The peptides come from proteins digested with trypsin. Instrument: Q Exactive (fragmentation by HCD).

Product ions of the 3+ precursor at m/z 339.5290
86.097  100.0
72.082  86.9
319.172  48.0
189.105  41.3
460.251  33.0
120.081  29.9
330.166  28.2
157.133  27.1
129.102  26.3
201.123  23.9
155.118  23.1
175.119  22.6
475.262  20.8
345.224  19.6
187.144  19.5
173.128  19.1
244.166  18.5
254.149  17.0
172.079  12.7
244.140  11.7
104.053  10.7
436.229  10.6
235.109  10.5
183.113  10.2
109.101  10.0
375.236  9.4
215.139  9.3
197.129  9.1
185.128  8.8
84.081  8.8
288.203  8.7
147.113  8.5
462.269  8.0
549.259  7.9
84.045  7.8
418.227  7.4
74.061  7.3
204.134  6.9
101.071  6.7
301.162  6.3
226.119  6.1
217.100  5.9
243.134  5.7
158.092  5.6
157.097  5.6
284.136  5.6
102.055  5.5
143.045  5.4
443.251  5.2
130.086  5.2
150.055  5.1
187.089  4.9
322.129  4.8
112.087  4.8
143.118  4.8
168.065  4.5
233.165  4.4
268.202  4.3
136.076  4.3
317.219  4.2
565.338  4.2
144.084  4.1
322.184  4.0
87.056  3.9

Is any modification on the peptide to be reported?
None to report.

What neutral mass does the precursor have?
In daltons, 1015.565, from (m/z − 1.00728) × 3.

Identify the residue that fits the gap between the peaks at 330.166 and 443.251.
With a residue mass of 113.084, leucine or isoleucine (L/I) matches the gap of 113.085.

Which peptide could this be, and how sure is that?
1. SLEIVGVGSR - 99%

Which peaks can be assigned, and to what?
[(72.082, "imm V"), (84.045, "imm E-H2O"), (86.097, "imm L/I"), (102.055, "imm E"), (112.087, "imm R-NH3"), (129.102, "int(VG-CO)"), (157.097, "int(VG)"), (158.092, "y1-NH3"), (173.128, "a2"), (175.119, "y1"), (183.113, "b2-H2O"), (201.123, "b2"), (215.139, "int(LE-CO)"), (243.134, "int(LE)"), (244.140, "y2-H2O"), (301.162, "y3-H2O"), (319.172, "y3"), (330.166, "b3"), (443.251, "b4"), (475.262, "y5")]

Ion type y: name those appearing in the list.
y1, y3 and y5.